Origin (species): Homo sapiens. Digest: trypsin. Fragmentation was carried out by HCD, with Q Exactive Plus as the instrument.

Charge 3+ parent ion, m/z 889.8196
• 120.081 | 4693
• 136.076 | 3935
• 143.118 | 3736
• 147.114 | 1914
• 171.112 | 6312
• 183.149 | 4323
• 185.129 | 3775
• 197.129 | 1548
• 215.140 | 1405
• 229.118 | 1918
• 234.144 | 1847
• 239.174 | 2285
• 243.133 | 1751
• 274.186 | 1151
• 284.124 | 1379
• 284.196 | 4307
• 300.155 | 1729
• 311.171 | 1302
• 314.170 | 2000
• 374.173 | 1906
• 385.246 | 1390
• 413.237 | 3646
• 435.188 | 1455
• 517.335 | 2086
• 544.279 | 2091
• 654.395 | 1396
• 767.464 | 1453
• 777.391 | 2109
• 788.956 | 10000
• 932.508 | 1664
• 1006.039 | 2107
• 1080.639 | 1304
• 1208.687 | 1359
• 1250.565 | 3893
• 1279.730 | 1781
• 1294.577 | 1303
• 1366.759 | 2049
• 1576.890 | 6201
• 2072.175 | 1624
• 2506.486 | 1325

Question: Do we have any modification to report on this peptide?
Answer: No, none to report.

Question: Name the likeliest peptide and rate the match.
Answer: VALEMLFTGEPISAQEALLHGLLSK
Reliability: 0.99
Other contenders: none close

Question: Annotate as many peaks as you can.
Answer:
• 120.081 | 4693 [imm(F)]
• 136.076 | 3935 [?]
• 143.118 | 3736 [a2]
• 147.114 | 1914 [y1]
• 171.112 | 6312 [b2]
• 183.149 | 4323 [?]
• 185.129 | 3775 [internal-AL]
• 197.129 | 1548 [?]
• 215.140 | 1405 [internal-LE-CO]
• 229.118 | 1918 [?]
• 234.144 | 1847 [y2]
• 239.174 | 2285 [?]
• 243.133 | 1751 [internal-LE]
• 274.186 | 1151 [?]
• 284.124 | 1379 [internal-GEP]
• 284.196 | 4307 [b3]
• 300.155 | 1729 [?]
• 311.171 | 1302 [?]
• 314.170 | 2000 [internal-ALE]
• 374.173 | 1906 [internal-LEM]
• 385.246 | 1390 [a4]
• 413.237 | 3646 [b4]
• 435.188 | 1455 [internal-FTGE]
• 517.335 | 2086 [y5]
• 544.279 | 2091 [b5]
• 654.395 | 1396 [y6]
• 767.464 | 1453 [y7]
• 777.391 | 2109 [?]
• 788.956 | 10000 [y15++]
• 932.508 | 1664 [y18++]
• 1006.039 | 2107 [y19++]
• 1080.639 | 1304 [y10]
• 1208.687 | 1359 [y11]
• 1250.565 | 3893 [?]
• 1279.730 | 1781 [y12]
• 1294.577 | 1303 [?]
• 1366.759 | 2049 [y13]
• 1576.890 | 6201 [y15]
• 2072.175 | 1624 [?]
• 2506.486 | 1325 [?]

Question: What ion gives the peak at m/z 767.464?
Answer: For m/z 767.464, the assignment is y7: the last 7 residues (LHGLLSK), charge 1+.